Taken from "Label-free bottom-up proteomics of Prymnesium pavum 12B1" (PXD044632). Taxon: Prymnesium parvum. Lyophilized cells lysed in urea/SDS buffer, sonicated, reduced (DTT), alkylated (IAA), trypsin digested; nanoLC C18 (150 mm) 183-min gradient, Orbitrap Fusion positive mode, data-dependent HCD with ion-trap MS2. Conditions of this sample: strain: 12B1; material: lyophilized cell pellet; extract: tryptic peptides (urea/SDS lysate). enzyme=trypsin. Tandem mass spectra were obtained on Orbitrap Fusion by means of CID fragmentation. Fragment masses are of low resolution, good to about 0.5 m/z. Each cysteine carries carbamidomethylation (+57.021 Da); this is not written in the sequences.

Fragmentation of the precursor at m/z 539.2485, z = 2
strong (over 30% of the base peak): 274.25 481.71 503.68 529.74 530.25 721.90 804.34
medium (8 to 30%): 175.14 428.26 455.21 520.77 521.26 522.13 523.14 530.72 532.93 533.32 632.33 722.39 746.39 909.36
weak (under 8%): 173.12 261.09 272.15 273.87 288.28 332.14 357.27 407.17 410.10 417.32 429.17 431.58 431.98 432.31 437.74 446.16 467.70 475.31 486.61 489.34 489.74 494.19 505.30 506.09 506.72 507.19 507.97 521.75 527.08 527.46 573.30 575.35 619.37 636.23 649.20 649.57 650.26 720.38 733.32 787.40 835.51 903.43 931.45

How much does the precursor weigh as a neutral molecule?
1076.482 Da, calculated as (m/z − 1.00728) × 2.

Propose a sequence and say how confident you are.
1. APYNENDVR (firm, 99%)

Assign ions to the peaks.
175.14 = y1, 274.25 = y2, 632.33 = y5, 746.39 = y6, 909.36 = y7, 455.21 = y7++, 503.68 = y8++, 332.14 = b3, 446.16 = b4, 575.35 = b5, 804.34 = b7, 903.43 = b8, 428.26 = b4-H2O, 787.40 = b7-NH3, 530.25 = prec-H2O++

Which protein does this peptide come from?
Uncharacterized protein (AB1Y20_006692, A0AB34J1D2), residues 507 to 515.